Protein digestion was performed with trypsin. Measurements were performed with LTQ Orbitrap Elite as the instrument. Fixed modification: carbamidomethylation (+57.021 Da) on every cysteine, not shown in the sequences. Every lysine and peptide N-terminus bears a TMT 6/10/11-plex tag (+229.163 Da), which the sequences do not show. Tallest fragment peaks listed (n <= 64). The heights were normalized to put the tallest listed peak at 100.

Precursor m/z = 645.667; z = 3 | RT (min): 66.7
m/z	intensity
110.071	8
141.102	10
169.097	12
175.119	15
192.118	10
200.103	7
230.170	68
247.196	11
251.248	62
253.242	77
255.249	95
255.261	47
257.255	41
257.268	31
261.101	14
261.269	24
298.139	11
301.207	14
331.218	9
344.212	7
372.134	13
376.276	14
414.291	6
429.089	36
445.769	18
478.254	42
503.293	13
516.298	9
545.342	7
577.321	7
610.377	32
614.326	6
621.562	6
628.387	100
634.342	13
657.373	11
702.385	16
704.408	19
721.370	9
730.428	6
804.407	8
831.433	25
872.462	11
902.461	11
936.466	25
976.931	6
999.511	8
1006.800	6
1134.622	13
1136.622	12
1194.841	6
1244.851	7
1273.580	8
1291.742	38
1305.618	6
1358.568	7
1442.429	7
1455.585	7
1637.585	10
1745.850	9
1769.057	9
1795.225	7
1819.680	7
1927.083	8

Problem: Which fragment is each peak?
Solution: {"tag ion": 230.17, "b2": 478.25, "b7": 936.47, "y8": 831.43, "y7": 702.39, "y1": 175.12, "b4": 634.34, "y5": 503.29, "b7-CH4SO": 872.46, "y9": 902.46, "b5-CH4SO": 657.37, "b5": 721.37, "b1": 331.22, "b6-H2O": 804.41, "y10": 999.51, "b3": 577.32, "y6-NH3": 614.33}

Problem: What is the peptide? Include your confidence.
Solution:
* TM(+15.99)VGSTNPAEAQAGTVR (secure, 99%)